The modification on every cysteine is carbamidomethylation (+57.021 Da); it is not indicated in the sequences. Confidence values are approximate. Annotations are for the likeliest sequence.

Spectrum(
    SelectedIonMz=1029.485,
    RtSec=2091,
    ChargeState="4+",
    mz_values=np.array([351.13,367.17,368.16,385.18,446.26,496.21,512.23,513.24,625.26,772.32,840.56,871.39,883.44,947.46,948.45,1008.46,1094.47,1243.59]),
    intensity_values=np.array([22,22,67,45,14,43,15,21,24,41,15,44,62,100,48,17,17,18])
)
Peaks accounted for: b3 (367.17), QQQ internal (385.18), y4 (446.26), b4 (496.21), QQQQ internal (513.24), b5 (625.26), b6 (772.32), b7 (871.39), y8 (947.46), y9 (1094.47), b11 (1243.59)
Possible identities:
1. TQHEEFVTSLAQQQQQQQQQQQQLQM(ox)PQM(ox)EAEVK (confidence 90%)
Calculated monoisotopic mass: 4113.9120 Da; Explained intensity: 61%; Cleavages seen: 9 of 33; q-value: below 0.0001; Source protein: Calcium homeostasis endoplasmic reticulum protein (CHERP, Q8IWX8); Observed mass: 4113.911 Da; Order not shown by the fragments: T1-H3, T8-A11, Q12-Q25, P27-E30, A31-K34

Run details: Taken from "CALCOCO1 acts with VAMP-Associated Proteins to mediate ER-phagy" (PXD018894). Species of origin: Homo sapiens. Conditions of this sample: strain: Flp-In T-REx HEK293; material: cell lysate; genotype: stable expression of EGFP-CALCOCO1; treatment: bait: EGFP-CALCOCO1; extract: GFP immunoprecipitate. The proteins were cleaved with trypsin. Which instrument and fragmentation? Q Exactive and HCD.